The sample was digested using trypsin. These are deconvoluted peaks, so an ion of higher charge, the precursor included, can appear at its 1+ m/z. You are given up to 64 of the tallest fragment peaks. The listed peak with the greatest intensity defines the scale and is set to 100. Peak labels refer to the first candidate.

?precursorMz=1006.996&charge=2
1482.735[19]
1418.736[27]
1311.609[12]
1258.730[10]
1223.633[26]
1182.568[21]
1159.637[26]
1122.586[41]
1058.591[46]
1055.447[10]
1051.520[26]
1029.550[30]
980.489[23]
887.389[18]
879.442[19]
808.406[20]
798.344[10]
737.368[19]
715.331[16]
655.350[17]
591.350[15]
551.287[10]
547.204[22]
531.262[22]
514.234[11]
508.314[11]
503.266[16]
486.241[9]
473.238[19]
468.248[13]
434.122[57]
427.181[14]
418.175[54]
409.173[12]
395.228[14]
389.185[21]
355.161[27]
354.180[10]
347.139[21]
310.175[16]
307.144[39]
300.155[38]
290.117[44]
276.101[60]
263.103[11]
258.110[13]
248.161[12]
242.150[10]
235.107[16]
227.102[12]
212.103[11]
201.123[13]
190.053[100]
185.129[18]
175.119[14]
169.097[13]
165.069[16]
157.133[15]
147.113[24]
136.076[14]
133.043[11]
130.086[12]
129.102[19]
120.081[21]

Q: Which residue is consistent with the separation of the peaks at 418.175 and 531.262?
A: For a gap of 113.087, the match is leucine or isoleucine (L/I), with residue mass 113.084.

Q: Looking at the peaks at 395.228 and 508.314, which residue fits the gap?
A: For a gap of 113.086, the match is leucine or isoleucine (L/I), with residue mass 113.084.

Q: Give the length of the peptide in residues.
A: It has 17 residues.

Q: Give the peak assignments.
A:
y1 +K	147.113
y2 +T	248.161
y3 +F	395.228
y4 +L	508.314
y5 +M(ox)	655.350
y9	1122.586
y10 +T	1223.633
y12 +C(cam)V	1482.735
b3 +AAM(ox)	290.117
b4 +Q	418.175
b5 +I	531.262
y1-18	129.102
y1-17	130.086
y5-64	591.350
y9-64	1058.591
y10-64	1159.637
y12-64	1418.736
b4-64	354.180
b5-17	514.234
a5	503.266
int AM(ox)Q	347.139
int PEQ	355.161
int M(ox)QI	389.185
int PEQI	468.248
Imm-F	120.081
Imm-C(cam)	133.043

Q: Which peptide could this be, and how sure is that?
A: AAM(ox)QIC(cam)VTPEQIM(ox)LFTK, very strong

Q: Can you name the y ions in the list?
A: y1, y2, y3, y4, y5, y9, y10 and y12.